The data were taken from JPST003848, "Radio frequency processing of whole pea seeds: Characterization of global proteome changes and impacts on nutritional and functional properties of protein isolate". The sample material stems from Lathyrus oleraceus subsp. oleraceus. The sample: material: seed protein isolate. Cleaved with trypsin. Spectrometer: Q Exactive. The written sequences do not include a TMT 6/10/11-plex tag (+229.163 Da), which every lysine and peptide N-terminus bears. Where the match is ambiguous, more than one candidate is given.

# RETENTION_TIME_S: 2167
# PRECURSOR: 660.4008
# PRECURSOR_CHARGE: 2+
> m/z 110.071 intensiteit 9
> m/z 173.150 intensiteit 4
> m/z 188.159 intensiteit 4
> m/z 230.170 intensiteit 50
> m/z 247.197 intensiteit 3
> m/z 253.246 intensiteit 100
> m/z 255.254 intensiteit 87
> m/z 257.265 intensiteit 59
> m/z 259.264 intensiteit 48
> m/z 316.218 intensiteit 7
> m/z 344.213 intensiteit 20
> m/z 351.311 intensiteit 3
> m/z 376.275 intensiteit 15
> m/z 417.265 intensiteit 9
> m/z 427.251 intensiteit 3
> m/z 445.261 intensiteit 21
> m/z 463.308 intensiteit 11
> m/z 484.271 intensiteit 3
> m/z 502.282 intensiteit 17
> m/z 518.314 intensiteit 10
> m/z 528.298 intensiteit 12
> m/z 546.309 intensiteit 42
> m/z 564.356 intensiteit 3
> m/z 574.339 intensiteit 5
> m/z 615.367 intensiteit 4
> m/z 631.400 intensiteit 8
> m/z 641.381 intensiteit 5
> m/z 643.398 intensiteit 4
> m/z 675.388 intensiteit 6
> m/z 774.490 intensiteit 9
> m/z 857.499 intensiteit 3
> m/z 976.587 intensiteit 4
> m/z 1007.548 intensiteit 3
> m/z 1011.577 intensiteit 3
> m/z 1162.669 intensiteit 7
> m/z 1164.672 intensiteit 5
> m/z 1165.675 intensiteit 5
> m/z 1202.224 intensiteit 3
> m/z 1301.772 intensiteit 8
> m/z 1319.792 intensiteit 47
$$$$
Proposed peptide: NTTLPTSK [almost certain]
PTMs: only the fixed ones
Calculated monoisotopic mass: 1318.7862 Da
Error: +0.6 ppm
Matched intensity: 41%
Cleavages seen: 6 of 7
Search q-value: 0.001
Precursor neutral mass: 1318.787 Da
Order taken from the database: L4-P5
Fragment ions:
230.17: cleaved tag
316.22: a1
344.21: b1
376.28: y1
417.27: a2
427.25: b2-H2O
445.26: b2
463.31: y2
518.31: a3
528.30: b3-H2O
546.31: b3
564.36: y3
641.38: b4-H2O
643.40: y4-H2O
774.49: y5
857.50: b6
976.59: y7
1319.79: prec